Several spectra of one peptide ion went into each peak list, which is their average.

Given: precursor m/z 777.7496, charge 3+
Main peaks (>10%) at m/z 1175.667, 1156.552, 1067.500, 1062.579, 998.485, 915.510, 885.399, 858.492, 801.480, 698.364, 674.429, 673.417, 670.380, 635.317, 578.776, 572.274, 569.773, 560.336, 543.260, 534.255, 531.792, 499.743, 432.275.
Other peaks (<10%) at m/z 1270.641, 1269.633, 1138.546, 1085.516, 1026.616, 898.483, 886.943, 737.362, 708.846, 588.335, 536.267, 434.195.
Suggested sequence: THSFVPSELSAIFGGQLQSVVK
Confidence: 99%
Also possible: n/a
Modified residues: none | Formula: C106H167N27O32 | Calculated mass: 2330.2270 Da | Share of listed intensity explained: 96% | Bonds covered: 13 of 21 | Order taken from the database: T1-H2, S3-V5, P6-E8, S19-K22
Fragment ions:
m/z 432.275: y4
m/z 560.336: y5
m/z 673.417: y6
m/z 801.480: y7
m/z 858.492: y8
m/z 915.510: y9
m/z 1062.579: y10
m/z 531.792: y10++
m/z 1175.667: y11
m/z 588.335: y11++
m/z 698.364: y20+++
m/z 572.274: b5
m/z 885.399: b8
m/z 998.485: b9
m/z 499.743: b9++
m/z 1085.516: b10
m/z 543.260: b10++
m/z 1156.552: b11
m/z 578.776: b11++
m/z 1269.633: b12
m/z 635.317: b12++
m/z 708.846: b13++
m/z 737.362: b14++
m/z 898.483: y9-NH3
m/z 434.195: b8-H2O++
m/z 1067.500: b10-H2O
m/z 534.255: b10-H2O++
m/z 1138.546: b11-H2O
m/z 569.773: b11-H2O++
m/z 674.429: y6 M+1
m/z 1270.641: b12 M+1

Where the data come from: Sample source (organism): Zea mays. The peptide ions were fragmented by CID.